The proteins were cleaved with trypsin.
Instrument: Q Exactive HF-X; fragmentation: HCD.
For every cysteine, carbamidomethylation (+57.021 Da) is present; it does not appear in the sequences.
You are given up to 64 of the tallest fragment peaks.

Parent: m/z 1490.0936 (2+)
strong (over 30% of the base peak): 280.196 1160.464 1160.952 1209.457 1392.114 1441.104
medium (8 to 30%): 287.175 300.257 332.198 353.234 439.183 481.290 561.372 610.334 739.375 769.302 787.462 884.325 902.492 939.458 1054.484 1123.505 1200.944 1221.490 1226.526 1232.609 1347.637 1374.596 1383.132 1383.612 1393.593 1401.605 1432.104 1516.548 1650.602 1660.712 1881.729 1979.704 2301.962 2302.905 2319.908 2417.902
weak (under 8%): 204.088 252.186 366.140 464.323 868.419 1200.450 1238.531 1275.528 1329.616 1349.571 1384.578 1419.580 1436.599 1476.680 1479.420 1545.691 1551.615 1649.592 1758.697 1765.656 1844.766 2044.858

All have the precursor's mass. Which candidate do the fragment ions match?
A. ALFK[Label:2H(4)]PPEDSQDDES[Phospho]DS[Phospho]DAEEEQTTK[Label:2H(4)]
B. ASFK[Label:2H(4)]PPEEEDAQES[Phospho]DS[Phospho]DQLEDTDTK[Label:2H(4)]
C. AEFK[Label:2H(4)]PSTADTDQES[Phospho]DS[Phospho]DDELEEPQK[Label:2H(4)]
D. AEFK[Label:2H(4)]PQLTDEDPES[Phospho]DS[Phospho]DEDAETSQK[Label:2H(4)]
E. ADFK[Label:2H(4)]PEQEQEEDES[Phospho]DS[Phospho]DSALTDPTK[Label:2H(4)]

Pick A, ALFK[Label:2H(4)]PPEDSQDDES[Phospho]DS[Phospho]DAEEEQTTK[Label:2H(4)]. Match counts for b and y ions: 17 for A, 1 for B, 0 for C, 0 for D and 1 for E.

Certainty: 99%
Marked peaks:
- 252.186: y2
- 353.234: y3
- 481.290: y4
- 610.334: y5
- 739.375: y6
- 868.419: y7
- 939.458: y8
- 1054.484: y9
- 1221.490: y10
- 332.198: b3
- 561.372: b5
- 787.462: b7
- 902.492: b8
- 1232.609: b11
- 1347.637: b12
- 1476.680: b13
- 1758.697: b15
- 1123.505: y10-H3PO4
- 1238.531: y11-H3PO4
- 1649.592: y14-H3PO4
- 1979.704: y17-H3PO4
- 2417.902: y21-H3PO4
- 1209.457: y21-H3PO4 2+
- 1329.616: b12-H2O
- 1545.691: b14-H3PO4
- 1441.104: prec-H3PO4 2+
- 280.196: internal FK[Label:2H(4)]
- 439.183: internal PPED
- 1650.602: y14-H3PO4 iso1